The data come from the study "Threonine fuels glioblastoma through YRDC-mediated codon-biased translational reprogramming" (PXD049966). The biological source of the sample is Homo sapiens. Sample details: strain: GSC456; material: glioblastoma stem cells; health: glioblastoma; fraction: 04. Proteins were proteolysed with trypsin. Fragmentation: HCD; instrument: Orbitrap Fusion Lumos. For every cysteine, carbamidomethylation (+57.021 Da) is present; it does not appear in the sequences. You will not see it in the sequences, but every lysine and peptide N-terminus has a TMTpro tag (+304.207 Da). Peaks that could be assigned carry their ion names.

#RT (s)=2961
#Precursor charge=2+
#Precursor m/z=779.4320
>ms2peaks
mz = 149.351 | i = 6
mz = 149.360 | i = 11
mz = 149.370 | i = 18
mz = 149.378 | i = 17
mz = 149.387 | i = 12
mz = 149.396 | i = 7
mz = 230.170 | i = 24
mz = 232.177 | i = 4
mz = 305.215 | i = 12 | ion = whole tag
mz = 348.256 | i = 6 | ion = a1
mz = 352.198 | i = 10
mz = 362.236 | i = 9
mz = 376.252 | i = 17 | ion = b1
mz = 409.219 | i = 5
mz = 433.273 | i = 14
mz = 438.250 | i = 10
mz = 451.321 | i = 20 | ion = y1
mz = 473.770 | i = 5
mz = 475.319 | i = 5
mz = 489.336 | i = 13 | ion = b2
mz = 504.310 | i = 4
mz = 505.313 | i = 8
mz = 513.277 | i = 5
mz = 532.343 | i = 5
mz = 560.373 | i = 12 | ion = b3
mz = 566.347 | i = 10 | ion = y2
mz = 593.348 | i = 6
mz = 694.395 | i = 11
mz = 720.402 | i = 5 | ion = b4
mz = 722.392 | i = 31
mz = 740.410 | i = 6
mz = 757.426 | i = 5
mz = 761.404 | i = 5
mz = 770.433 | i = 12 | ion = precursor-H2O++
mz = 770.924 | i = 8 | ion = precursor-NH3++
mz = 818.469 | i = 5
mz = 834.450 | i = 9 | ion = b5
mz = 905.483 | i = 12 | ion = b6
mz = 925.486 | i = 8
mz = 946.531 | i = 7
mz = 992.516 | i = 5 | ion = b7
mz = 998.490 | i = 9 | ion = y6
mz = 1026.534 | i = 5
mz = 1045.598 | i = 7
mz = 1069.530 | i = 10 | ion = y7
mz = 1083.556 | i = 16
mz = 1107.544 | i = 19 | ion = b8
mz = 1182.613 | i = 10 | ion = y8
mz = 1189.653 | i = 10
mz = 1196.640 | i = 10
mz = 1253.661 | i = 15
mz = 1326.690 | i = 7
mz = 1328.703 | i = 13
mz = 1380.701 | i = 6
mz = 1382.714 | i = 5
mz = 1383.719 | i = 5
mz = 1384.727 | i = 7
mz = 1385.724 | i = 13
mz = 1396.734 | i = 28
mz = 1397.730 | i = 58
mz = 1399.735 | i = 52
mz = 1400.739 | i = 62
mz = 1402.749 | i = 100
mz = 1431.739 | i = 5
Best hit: ALACNASDK
Assignment confidence: confident
Formula: C53[13C]14H114N14[15N]4O21S
Calculated monoisotopic mass: 1556.8478 Da
Mass error: +1.1 ppm
Matched intensity: 21%
Bond coverage: 8 of 8
From protein: Replication factor C subunit 2 (RFC2, P35250)
Protein's organism: Homo sapiens
Observed mass: 1556.849 Da
Termini: one end was not made by the enzyme